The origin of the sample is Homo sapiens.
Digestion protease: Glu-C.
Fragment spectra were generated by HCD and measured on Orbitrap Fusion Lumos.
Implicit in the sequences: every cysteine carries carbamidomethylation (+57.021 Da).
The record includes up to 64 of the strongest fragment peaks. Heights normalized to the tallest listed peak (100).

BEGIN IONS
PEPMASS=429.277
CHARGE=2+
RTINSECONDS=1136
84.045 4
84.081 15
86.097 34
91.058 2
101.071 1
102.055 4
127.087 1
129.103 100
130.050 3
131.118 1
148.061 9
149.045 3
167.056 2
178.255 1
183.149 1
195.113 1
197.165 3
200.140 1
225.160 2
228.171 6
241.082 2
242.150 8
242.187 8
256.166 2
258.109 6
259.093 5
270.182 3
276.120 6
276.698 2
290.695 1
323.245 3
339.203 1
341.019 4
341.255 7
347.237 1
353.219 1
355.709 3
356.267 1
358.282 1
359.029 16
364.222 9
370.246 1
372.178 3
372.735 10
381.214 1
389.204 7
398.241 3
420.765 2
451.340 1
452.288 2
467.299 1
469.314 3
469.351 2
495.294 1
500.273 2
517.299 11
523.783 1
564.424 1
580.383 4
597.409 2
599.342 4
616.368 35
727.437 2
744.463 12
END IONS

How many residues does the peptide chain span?
7 amino acid residues.

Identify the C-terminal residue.
Glutamate [E].

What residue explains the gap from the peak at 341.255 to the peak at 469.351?
The spacing of 128.096 matches lysine (K), whose residue mass is 128.095.

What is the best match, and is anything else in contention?
1) LKVKLQE (prob. 0.99)

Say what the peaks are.
84.045: imm(E-H2O), 84.081: imm(K-NH3), 86.097: imm(L/I), 101.071: imm(Q), 102.055: imm(E), 130.050: y1-H2O, 148.061: y1, 225.160: b2-NH3, 228.171: internal-KV, 242.150: internal-LQ, 242.187: b2, 258.109: y2-H2O, 259.093: y2-NH3, 276.120: y2, 323.245: b3-H2O, 341.255: b3, 347.237: b6-NH3²⁺, 356.267: internal-KVK, 364.222: y6-NH3²⁺, 370.246: internal-KLQ, 372.178: y3-NH3, 372.735: y6²⁺, 389.204: y3, 420.765: precursor-NH3²⁺, 451.340: b4-H2O, 469.314: internal-VKLQ, 469.351: b4, 500.273: y4-NH3, 517.299: y4, 564.424: b5-H2O, 599.342: y5-NH3, 616.368: y5, 727.437: y6-NH3, 744.463: y6

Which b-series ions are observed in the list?
b2, b3 and b4.

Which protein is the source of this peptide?
Myosin-9 (MYH9, P35579), residues 1790 to 1796.

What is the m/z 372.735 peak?
The m/z 372.735 peak is y6²⁺, meaning the last 6 residues (KVKLQE), charge 2+.

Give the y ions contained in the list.
y1, y2, y3, y4, y5 and y6.